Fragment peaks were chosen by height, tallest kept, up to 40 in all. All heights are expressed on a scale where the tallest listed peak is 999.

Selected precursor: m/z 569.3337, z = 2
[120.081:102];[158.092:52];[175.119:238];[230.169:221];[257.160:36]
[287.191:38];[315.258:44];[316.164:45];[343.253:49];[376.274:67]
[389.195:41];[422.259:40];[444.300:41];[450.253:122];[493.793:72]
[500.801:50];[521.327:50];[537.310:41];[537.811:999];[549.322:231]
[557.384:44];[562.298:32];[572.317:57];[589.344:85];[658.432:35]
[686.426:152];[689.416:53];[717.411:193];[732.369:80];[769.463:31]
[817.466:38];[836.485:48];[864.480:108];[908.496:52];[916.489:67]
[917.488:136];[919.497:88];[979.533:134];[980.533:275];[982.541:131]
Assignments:
- 175.119: y1+
- 549.322: b3+
- 230.169: intact tag
- 717.411: b5+
- 450.253: b2+
- 864.480: b6+
- 120.081: imm F
- 589.344: y5+
- 572.317: y5-NH3+
- 689.416: a5+
- 158.092: y1-NH3+
- 521.327: a3+
- 836.485: a6+
- 316.164: int PAF
- 422.259: a2+
- 287.191: b1+
- 257.160: y2-NH3+
Proposed peptides:
1. (tmt)-GYVPAFVR (confidence 0.99)
PTMs: a TMT 6/10/11-plex tag on the N-terminus
Formula: C52[13C]4H85N12[15N]O12
Cleavages seen: 6 of 7
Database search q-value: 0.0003
Precursor neutral mass: 1136.653 Da

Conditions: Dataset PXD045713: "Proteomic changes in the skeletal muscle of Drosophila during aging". Sample origin: Drosophila melanogaster. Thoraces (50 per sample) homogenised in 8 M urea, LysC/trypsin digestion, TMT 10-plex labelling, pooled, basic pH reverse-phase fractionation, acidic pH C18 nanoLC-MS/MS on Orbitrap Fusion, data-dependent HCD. Sample details: run type: fraction series; strain: w1118; material: thorax (skeletal muscle), male; mixed conditions: age 1 week and 8 weeks; fraction: 4. Digestion: trypsin. MS/MS on Orbitrap Fusion, fragmentation by HCD.